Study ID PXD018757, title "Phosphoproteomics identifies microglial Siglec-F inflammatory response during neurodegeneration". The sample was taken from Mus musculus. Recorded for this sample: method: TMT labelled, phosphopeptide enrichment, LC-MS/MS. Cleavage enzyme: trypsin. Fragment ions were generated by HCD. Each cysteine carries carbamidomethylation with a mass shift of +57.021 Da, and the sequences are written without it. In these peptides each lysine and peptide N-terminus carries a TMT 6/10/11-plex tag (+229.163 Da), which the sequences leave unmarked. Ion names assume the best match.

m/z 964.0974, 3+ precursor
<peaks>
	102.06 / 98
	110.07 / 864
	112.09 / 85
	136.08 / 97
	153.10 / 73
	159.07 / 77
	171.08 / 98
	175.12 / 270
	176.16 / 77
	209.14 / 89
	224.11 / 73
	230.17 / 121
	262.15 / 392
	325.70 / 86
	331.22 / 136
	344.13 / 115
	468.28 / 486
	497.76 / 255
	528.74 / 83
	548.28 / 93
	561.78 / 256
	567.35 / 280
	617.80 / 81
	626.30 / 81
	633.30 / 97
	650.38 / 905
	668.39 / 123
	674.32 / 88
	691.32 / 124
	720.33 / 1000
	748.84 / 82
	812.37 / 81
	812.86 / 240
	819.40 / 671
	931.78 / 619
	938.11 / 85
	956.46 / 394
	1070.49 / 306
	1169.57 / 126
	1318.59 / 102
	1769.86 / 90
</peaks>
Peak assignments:
| m/z | ion |
|---|---|
| 175.12 | y1+ +R |
| 262.15 | y2+ +S |
| 633.30 | y6+ |
| 720.33 | y7+ +S |
| 819.40 | y8+ +V |
| 956.46 | y9+ +H |
| 1070.49 | y10+ +N |
| 1169.57 | y11+ +V |
| 331.22 | b1+ +T |
| 468.28 | b2+ +H |
| 567.35 | b3+ +V |
| 650.38 | b4-H3PO4+ |
| 325.70 | b4-H3PO4++ |
| 561.78 | b8-H3PO4++ |
| 626.30 | b9-H3PO4++ |
| 812.37 | b12-H3PO4++ |
| 344.13 | internal PMD |
| 102.06 | immonium E |
| 110.07 | immonium H |
| 112.09 | immonium R-NH3 |
| 230.17 | tag ion |
Likeliest peptide: THVT[+79.9663]PMDEEENEVNHVSGGQESR, high
PTMs: phosphorylation on T4
Monoisotopic mass: 2889.2439 Da
Precursor mass error: +9.1 ppm
Matched intensity: 72%
Bond coverage: 11 of 22
From protein: WD repeat-containing protein 48 (Wdr48, Q8BH57)
Residues: 477-499
Precursor neutral mass: 2889.270 Da
Order taken from the database: T4-E12, G18-E21